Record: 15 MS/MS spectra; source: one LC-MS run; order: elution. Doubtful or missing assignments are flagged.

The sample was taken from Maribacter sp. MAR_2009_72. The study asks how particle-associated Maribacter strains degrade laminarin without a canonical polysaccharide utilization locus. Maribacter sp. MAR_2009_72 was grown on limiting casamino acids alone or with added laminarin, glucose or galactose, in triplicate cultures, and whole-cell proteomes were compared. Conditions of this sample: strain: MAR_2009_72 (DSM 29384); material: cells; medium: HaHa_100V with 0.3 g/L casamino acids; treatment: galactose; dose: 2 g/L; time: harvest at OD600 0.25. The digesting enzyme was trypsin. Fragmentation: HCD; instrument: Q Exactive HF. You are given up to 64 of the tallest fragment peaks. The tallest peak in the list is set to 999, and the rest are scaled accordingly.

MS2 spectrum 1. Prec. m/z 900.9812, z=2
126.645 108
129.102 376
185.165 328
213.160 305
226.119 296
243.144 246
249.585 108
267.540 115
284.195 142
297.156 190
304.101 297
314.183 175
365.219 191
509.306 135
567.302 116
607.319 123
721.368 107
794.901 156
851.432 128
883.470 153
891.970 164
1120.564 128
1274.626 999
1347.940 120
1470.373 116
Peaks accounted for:
1274.626  y11
129.102  y1-H2O
185.165  a2
213.160  b2
243.144  internal NK
365.219  y3
314.183  internal ANK
891.970  precursor-NH3++
284.195  b3
509.306  b5-NH3
1120.564  y9
607.319  y5
721.368  y6
Rank 1: VIANKPGHYVNNQFAK as its M+1 isotope
ID confidence: 70%
Close rivals: VIAN(deam)KPGHYVNNQFAK (20%)
A deamidated peptide is hard to tell from a heavier isotope of the unmodified one.
Neutral mass: 1799.948 Da (M+1 peak)

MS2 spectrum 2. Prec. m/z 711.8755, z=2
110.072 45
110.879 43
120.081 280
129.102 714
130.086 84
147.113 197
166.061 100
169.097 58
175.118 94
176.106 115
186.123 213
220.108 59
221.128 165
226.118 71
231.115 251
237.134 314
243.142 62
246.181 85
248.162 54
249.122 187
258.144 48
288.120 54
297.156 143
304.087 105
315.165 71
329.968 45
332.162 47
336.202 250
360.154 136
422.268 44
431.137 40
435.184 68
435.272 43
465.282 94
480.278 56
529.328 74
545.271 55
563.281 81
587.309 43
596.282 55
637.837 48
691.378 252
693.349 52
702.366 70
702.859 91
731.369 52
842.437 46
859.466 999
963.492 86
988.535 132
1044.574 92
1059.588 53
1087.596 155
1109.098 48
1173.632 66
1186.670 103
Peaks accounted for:
859.466  y8
129.102  y1-H2O
120.081  imm(F)
691.378  y6
231.115  b2-H2O
186.123  internal GK
147.113  y1
249.122  b2
221.128  a2
297.156  internal EGK-H2O
360.154  b3-H2O
1044.574  y10
702.859  precursor-NH3++
246.181  y2
130.086  y1-NH3
563.281  b5
315.165  internal EGK
702.366  precursor-H2O++
435.184  b4
1173.632  y11
169.097  internal PA
480.278  y4
545.271  b5-H2O
288.120  internal TEG
731.369  b7
637.837  y12++
842.437  y8-NH3
587.309  y11++
Rank 1: FTEGKPAPNSFVK as its M+1 isotope
ID confidence: 99%
Modifications: none | Theoretical neutral mass: 1420.7351 Da | Neutral mass: 1421.736 Da (M+1 peak)

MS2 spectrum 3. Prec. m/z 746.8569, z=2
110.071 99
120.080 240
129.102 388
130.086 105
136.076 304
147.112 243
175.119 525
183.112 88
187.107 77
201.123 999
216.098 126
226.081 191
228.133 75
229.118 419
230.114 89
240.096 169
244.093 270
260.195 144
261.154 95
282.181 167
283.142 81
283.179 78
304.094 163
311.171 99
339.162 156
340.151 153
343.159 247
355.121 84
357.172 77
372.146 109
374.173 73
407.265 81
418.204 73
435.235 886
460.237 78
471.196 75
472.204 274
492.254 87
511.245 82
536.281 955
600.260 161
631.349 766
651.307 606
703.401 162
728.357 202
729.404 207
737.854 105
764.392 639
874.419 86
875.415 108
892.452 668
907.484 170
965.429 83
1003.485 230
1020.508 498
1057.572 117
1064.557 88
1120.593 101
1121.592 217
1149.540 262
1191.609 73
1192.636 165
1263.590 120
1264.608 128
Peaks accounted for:
201.123  a2
536.281  y4
435.235  y3
892.452  y7
764.392  y6
651.307  y5
175.119  y1
1020.508  y8
229.118  b2
136.076  imm(Y)
472.204  b4
244.093  internal NE
1149.540  y9
343.159  b3
1003.485  y8-NH3
226.081  internal NE-H2O
600.260  b5
216.098  internal NE-CO
1263.590  y10
875.415  y7-NH3
228.133  internal LN
418.204  y3-NH3
Rank 1: DLNEQQLDTPYR as its M+1 isotope
ID confidence: 99%
Modifications: none | Theoretical neutral mass: 1490.7001 Da | Neutral mass: 1491.699 Da (M+1 peak)

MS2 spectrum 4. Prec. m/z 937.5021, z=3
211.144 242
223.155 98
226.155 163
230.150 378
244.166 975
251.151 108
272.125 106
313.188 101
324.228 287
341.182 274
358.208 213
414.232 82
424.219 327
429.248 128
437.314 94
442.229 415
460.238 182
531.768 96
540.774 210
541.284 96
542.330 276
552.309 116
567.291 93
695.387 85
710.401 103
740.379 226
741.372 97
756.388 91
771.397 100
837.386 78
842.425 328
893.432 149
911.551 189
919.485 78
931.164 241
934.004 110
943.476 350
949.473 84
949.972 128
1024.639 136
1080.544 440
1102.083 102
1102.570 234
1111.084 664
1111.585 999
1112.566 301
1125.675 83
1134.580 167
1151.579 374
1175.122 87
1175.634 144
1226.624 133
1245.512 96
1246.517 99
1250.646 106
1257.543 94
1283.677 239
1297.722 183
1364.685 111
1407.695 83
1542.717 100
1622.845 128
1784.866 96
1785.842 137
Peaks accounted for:
1111.585  y21++ 13C
244.166  y2
1111.084  y21++
1080.544  y10
442.229  b5-H2O
230.150  a3
1151.579  y11
943.476  y9
842.425  y8
324.228  internal PLI
542.330  y5
341.182  b4-H2O
211.144  internal PL
931.164  precursor-NH3+++
1102.570  y21-NH3++
358.208  y3
540.774  y10++
911.551  b9
1297.722  b13
460.238  b5
226.155  y2-H2O
1175.634  y22++ 13C
1024.639  b10
949.972  y18++ 13C
429.248  y4
1364.685  y13
1250.646  y12
1102.083  y21-H2O++
771.397  y7
531.768  y10-H2O++
1784.866  y17
437.314  internal PLII
567.291  y11-H2O++
756.388  y14++
1175.122  y22++
949.473  y18++
1125.675  b11
Rank 1: GLSTTKPLIITGDFNVAHTANDLANPK as its M+2 isotope
ID confidence: 85%
Close rivals: GLSTTKPLIITGDFN(deam)VAHTANDLANPK as its M+1 isotope (10%)
A deamidated peptide is hard to tell from a heavier isotope of the unmodified one.
Modifications: none | Theoretical neutral mass: 2807.4818 Da | Neutral mass: 2809.484 Da (M+2 peak)

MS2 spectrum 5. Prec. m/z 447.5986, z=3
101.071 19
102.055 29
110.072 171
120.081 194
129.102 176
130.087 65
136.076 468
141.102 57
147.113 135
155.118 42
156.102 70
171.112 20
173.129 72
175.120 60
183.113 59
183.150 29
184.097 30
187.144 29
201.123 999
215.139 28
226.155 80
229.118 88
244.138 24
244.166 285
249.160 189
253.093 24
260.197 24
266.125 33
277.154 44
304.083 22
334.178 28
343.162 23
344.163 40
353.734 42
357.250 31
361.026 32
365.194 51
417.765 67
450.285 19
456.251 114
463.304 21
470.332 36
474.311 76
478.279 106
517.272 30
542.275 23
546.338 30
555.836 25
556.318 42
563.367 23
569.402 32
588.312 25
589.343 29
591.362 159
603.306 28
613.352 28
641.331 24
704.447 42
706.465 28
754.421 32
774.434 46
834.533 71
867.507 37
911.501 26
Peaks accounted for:
201.123  a2
136.076  imm(Y)
244.166  y2
249.160  internal IY-CO
129.102  y1-H2O
110.072  imm(H)
147.113  y1
229.118  b2
226.155  y2-H2O
474.311  y9++
834.533  y8
417.765  y8++
130.087  y1-NH3
365.194  internal GAHV
277.154  internal IY
353.734  y6++
470.332  y4
266.125  internal GAH
569.402  y5
357.250  y3
706.465  y6
334.178  internal YLG
555.836  y10++
463.304  internal HVLL
171.112  internal LG
Rank 1: DIYLGAHVLLPK as its M+2 isotope
ID confidence: 99%
Modifications: none | Theoretical neutral mass: 1337.7707 Da | Neutral mass: 1339.774 Da (M+2 peak)

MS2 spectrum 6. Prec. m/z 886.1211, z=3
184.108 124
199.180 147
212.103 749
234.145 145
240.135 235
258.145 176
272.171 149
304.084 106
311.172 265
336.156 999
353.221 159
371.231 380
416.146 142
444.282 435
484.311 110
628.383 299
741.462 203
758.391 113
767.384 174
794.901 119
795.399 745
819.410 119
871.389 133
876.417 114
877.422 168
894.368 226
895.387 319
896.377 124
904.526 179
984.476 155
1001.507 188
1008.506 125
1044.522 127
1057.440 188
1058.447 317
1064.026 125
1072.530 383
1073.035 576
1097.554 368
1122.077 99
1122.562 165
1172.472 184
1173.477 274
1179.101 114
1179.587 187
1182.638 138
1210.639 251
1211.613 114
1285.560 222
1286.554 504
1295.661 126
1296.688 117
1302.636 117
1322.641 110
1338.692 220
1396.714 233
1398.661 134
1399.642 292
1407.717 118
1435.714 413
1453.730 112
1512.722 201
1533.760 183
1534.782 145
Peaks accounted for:
1073.035  y19++ 13C
1072.530  y19++
371.231  y7++
628.383  y6
1396.714  y12
741.462  y7
1533.760  y13
904.526  y8
767.384  y13++
272.171  y2
1295.661  y11
1064.026  y19-NH3++
1008.506  y17++
1179.101  y21++
758.391  y13-H2O++
1122.077  y20++
Rank 1: LSPNVGAGVYYHTNNYYLGLSVPR as its M+2 isotope
ID confidence: 85%
Modifications: none | Theoretical neutral mass: 2653.3289 Da | Neutral mass: 2655.341 Da (M+2 peak)

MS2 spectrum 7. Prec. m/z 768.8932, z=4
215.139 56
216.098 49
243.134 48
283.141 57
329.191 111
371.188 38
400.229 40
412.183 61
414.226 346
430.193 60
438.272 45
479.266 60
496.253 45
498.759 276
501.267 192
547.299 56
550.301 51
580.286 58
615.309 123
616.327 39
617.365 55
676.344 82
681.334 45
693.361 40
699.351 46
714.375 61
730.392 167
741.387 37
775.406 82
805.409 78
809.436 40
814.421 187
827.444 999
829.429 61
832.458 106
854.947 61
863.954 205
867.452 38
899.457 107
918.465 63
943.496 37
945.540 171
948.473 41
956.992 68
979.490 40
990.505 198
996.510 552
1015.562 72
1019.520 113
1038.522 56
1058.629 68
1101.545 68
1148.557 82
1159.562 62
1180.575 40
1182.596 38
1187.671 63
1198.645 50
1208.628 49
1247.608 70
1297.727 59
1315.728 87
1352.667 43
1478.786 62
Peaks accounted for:
996.510  y9
498.759  y9++
863.954  b15++
990.505  y17-H2O++
501.267  y4
814.421  b14++
615.309  y5
899.457  y8
805.409  b14-H2O++
956.992  b16++
1159.562  y10
854.947  b15-H2O++
412.183  b4-H2O
714.375  y6
430.193  b4
580.286  y10++
283.141  internal PAN
1038.522  b17++
496.253  internal PANVN
948.473  b16-NH3++
979.490  y9-NH3
693.361  b12++
741.387  b13-NH3++
Rank 1: EGKDPLYDRPITIEVWYPANVNPQEK as its M+1 isotope
ID confidence: 90%
Modifications: none | Theoretical neutral mass: 3070.5400 Da | Neutral mass: 3071.544 Da (M+1 peak)

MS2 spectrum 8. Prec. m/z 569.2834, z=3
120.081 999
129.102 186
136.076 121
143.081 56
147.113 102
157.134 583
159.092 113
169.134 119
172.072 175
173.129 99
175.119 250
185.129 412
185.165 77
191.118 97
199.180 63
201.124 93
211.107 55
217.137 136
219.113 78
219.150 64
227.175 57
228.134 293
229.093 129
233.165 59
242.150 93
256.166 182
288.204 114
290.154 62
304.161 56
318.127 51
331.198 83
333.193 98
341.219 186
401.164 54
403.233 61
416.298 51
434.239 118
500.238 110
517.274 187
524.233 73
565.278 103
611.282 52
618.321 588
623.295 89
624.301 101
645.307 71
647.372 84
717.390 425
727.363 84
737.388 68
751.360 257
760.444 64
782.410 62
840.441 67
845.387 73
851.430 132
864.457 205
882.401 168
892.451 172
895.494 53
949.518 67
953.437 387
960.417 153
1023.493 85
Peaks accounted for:
120.081  imm(F)
228.134  internal GGI
175.119  y1
256.166  internal IAA
172.072  b2
960.417  y8
229.093  b3
242.150  internal GIA
219.113  y3++
845.387  y7
645.307  y5
403.233  internal IAAF
Rank 1: NGGIAAFIDAEHAFDR as its M+2 isotope
ID confidence: 60%
Neutral mass: 1704.828 Da (M+2 peak)

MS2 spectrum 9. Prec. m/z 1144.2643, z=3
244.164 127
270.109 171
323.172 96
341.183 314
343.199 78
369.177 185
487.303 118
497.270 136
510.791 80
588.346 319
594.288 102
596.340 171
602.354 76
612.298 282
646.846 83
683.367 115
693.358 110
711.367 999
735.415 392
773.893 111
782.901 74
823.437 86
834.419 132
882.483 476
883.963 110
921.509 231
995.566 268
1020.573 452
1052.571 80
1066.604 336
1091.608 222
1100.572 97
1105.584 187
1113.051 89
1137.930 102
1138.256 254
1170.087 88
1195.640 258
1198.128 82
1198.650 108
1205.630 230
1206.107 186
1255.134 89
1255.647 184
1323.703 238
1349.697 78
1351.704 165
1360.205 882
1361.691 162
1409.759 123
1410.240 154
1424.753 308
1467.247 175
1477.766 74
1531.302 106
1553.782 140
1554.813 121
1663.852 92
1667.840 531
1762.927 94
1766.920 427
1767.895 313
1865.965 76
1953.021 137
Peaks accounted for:
711.367  b7
1360.205  y25++
1667.840  y14
882.483  y7
1020.573  b10
1766.920  y15
735.415  y6
1066.604  y9
588.346  y5
341.183  a4
1424.753  y12
612.298  b6
995.566  y8
1195.640  y10
1138.256  precursor-NH3+++
1323.703  y11
921.509  b9
1091.608  b11
1105.584  y31+++
369.177  b4
1467.247  y27++
270.109  b3
1351.704  y25-NH3++
1553.782  y13
1953.021  y17
497.270  b5
834.419  y14++
244.164  y2
1409.759  y26++
487.303  y4
773.893  b16-H2O++
883.963  y15++
693.358  b7-H2O
1531.302  y28++
594.288  b6-H2O
1137.930  precursor-H2O+++
1762.927  b18
1663.852  b17
1255.134  y23++
1113.051  y20++
1170.087  y21++
823.437  b17-H2O++
646.846  b13++
510.791  b10++
1349.697  b14
343.199  internal VKD
1865.965  y16
782.901  b16++
1477.766  b15
Rank 1: DGPVKDVPLVANSGQSVVNETQEALFFTSRPK as its M+1 isotope
ID confidence: 99%
Modifications: none | Theoretical neutral mass: 3428.7576 Da | Neutral mass: 3429.771 Da (M+1 peak)

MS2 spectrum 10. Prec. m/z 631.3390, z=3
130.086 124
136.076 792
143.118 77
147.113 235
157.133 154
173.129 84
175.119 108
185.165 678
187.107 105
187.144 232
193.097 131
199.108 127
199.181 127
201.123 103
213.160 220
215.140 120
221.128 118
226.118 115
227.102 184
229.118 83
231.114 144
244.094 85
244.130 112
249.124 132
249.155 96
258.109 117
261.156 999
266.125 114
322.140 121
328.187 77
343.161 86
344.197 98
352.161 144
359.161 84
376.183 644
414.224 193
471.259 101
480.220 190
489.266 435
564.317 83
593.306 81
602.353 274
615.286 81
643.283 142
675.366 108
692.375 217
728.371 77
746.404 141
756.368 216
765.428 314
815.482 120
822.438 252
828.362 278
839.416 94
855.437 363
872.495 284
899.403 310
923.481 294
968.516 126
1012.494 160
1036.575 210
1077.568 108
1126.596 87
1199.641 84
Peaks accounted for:
261.156  y2
136.076  imm(Y)
185.165  a2
376.183  y3
489.266  y4
855.437  b7
765.428  y6
923.481  y8
602.353  y5
822.438  y7
147.113  y1
187.144  internal LT-CO
213.160  b2
692.375  b6
1036.575  y9
480.220  internal DVHQ
352.161  internal DVH
968.516  b8
130.086  y1-NH3
322.140  internal TGY
215.140  internal LT
266.125  internal HQ
244.130  y2-NH3
201.123  internal LD-CO
471.259  y4-H2O
1126.596  b10
343.161  internal LN(deam)N
1199.641  y10
359.161  y3-NH3
229.118  internal LD
564.317  b5
328.187  b3
Rank 1: VLDVHQYLTGYLLN(deam)NK as its M+1 isotope
ID confidence: 85%
Modifications: deamidation on N14 | Theoretical neutral mass: 1889.9887 Da | Neutral mass: 1890.995 Da (M+1 peak)

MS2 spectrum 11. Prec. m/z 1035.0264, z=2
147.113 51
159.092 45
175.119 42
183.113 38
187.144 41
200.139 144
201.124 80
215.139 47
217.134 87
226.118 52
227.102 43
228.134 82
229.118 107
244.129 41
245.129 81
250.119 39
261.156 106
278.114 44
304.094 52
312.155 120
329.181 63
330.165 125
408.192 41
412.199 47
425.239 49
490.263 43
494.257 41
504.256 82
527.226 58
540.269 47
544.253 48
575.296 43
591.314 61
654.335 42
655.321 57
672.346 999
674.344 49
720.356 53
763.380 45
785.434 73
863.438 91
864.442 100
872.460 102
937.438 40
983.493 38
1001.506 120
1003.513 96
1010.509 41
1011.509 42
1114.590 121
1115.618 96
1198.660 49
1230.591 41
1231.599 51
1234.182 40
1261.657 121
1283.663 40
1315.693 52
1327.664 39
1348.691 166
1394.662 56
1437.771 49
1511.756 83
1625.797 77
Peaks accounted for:
672.346  y6
1348.691  y12
200.139  internal LN-CO
330.165  b3
1114.590  y10
1261.657  y11
312.155  b3-H2O
1001.506  y9
229.118  b2
261.156  y2
872.460  y8
1511.756  y13
228.134  internal LN
504.256  y4
201.124  a2
1625.797  y14
785.434  y7
329.181  internal TLN
655.321  y6-NH3
720.356  b6
226.118  internal PAG
147.113  y1
425.239  b4-H2O
540.269  b5-NH3
412.199  internal PAGW
215.139  internal TL
159.092  imm(W)
278.114  internal NY
575.296  y5
187.144  internal TL-CO
244.129  y2-NH3
937.438  b8-NH3
250.119  internal NY-CO
983.493  y9-H2O
Rank 1: VETLNYSFLESIPAGWNK as its M+1 isotope
ID confidence: 99%
Modifications: none | Theoretical neutral mass: 2067.0313 Da | Neutral mass: 2068.038 Da (M+1 peak)

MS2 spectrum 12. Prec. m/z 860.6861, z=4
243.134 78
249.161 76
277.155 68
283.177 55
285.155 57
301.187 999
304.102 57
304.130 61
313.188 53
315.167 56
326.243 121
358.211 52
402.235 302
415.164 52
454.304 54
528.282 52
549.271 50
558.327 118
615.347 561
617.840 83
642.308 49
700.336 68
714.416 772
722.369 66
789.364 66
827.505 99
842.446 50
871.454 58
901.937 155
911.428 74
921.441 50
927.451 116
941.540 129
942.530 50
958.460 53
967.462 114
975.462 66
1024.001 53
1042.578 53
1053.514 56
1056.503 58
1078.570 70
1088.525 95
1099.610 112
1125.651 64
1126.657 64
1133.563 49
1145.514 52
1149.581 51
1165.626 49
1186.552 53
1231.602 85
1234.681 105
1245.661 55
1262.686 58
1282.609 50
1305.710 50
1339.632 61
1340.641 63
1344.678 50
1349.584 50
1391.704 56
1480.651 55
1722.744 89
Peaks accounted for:
301.187  y3
714.416  y8
615.347  y7
402.235  y4
901.937  b17++
941.540  y10
326.243  b3
558.327  y6
927.451  y27+++
967.462  b18++
1099.610  y12
827.505  y9
1088.525  b20++
243.134  internal IE
1262.686  y13
285.155  internal VQG
1391.704  y14
315.167  internal GGVT
283.177  y3-H2O
1245.661  y13-NH3
454.304  b4
1024.001  b19++
958.460  b18-H2O++
1042.578  y11
313.188  internal VGGV
Rank 1: IIVQGFTGSEGTFHAEQMIEYGTNIVGGVTPGK as its M+2 isotope
ID confidence: 99%
Modifications: none | Theoretical neutral mass: 3436.6973 Da | Neutral mass: 3438.715 Da (M+2 peak)

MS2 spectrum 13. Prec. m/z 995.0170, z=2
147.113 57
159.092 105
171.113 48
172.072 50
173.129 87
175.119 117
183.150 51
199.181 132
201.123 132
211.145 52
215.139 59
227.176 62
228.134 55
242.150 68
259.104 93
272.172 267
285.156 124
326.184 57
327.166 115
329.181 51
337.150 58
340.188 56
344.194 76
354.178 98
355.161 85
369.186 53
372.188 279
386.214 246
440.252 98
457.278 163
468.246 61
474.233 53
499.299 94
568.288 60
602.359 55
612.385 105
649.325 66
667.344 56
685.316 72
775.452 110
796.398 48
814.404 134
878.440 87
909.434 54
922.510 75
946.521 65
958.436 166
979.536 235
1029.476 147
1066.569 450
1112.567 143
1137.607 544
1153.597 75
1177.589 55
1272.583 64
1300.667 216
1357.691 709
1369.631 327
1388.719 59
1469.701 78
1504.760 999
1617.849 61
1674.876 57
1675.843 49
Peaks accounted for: -
Rank 1: unknown
Neutral mass: 1988.019 Da

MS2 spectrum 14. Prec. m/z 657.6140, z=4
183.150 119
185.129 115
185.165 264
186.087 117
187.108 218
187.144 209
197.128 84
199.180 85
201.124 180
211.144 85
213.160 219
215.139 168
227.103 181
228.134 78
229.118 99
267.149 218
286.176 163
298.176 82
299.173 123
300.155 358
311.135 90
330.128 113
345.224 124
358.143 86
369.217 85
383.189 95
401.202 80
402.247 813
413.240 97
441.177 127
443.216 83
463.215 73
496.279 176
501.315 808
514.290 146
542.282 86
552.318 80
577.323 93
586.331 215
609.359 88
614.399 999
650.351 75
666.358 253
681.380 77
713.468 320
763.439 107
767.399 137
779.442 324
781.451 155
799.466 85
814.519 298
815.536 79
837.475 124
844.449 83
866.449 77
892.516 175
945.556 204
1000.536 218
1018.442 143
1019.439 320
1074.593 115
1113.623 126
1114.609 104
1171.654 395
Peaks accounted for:
187.108  b2
1000.536  y8
286.176  b3
1113.623  y9
837.475  y7
681.380  y5
Rank 1: SVVLVDDVLNSGTTLIYGVHHFLK as its M+1 isotope
ID confidence: 40%
Close rivals: SVVIVDDVLNSGTTLIYGVHHFLK as its M+1 isotope (40%)
The sequence fits with Ile and with Leu.
Neutral mass: 2626.427 Da (M+1 peak)

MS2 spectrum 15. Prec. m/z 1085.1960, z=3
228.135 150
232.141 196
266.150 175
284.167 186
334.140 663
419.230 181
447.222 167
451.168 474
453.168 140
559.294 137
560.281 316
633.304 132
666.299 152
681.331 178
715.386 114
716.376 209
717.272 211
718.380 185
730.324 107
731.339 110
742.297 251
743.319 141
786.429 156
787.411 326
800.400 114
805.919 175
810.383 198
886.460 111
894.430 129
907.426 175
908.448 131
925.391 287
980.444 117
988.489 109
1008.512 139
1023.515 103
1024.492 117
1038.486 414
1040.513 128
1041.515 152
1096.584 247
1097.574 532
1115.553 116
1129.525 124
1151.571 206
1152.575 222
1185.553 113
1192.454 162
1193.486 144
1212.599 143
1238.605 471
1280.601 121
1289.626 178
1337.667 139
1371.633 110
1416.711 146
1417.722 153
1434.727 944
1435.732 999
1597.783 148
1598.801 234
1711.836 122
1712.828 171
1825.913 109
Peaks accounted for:
1435.732  y12 13C
1434.727  y12
334.140  b3
1238.605  y10
1038.486  y8
925.391  y7
1152.575  y9 13C
1151.571  y9
810.383  y6
284.167  y2
419.230  a4
681.331  y5
1712.828  y14 13C
447.222  b4
1417.722  y12-NH3
1597.783  y13
1416.711  y12-H2O
1337.667  y11
633.304  b5
1711.836  y14
730.324  b6-NH3
Rank 1: FGEIWNFFEQQLNYPVSILDESYFHK as its M+3 isotope
ID confidence: 65%
Close rivals: FGEIWNFFEQQLN(deam)YPVSILDESYFHK as its M+2 isotope (25%)
A deamidated peptide is hard to tell from a heavier isotope of the unmodified one.
Neutral mass: 3252.566 Da (M+3 peak)